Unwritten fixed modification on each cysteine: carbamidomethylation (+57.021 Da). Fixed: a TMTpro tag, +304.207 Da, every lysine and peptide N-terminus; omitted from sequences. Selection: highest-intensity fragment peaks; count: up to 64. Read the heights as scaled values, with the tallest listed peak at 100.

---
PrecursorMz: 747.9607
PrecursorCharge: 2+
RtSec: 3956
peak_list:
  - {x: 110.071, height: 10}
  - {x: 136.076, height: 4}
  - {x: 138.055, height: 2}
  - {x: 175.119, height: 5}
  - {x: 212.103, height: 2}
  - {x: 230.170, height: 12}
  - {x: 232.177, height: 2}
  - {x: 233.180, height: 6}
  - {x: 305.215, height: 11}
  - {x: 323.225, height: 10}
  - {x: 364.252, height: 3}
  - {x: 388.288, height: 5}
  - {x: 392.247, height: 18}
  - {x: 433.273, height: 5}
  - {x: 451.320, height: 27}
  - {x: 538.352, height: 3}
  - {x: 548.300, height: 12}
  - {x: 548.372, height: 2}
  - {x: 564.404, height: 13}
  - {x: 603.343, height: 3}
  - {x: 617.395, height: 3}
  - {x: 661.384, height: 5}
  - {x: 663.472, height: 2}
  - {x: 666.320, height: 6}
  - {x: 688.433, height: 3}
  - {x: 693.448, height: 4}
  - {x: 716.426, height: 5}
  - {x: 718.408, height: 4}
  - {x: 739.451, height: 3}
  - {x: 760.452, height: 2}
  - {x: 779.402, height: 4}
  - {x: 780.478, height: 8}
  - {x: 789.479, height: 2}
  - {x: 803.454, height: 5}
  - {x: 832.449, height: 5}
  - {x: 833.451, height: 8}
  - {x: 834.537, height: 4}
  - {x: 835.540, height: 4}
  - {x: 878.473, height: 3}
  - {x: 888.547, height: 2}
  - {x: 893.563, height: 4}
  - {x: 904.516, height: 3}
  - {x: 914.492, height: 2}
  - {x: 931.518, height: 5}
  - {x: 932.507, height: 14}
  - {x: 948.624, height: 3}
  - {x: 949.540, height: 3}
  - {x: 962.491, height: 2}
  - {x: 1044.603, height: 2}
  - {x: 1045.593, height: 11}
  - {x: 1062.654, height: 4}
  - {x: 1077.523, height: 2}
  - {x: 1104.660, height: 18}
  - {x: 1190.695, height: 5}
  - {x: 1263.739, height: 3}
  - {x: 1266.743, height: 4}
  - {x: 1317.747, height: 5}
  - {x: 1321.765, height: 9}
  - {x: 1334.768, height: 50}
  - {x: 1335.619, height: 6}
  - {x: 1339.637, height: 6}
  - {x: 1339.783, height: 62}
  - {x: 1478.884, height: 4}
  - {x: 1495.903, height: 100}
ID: QDIGNVIK
Reliability: firm
Share of listed intensity explained: 18%
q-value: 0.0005
Stretches of unproven order: none
Peak labels:
  451.320 y1
  564.404 y2
  548.300 b2
  305.215 tag ion
  661.384 b3
  832.449 b5
  931.518 b6
  433.273 b1
  1062.654 y7
  718.408 b4
  834.537 y5
  739.451 precursor-NH3(2+)
  663.472 y3
  1044.603 b7
  914.492 b6-NH3

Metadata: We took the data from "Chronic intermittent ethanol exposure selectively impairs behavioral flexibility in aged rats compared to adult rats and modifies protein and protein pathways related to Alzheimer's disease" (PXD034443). Organism of origin: Rattus norvegicus. Experimental condition: material: hippocampus; time: young adult (8 weeks old at start); tmt mix: ethanol gavage and water gavage rats; fraction: 4. For digestion, trypsin was used. Data were collected on Q Exactive HF.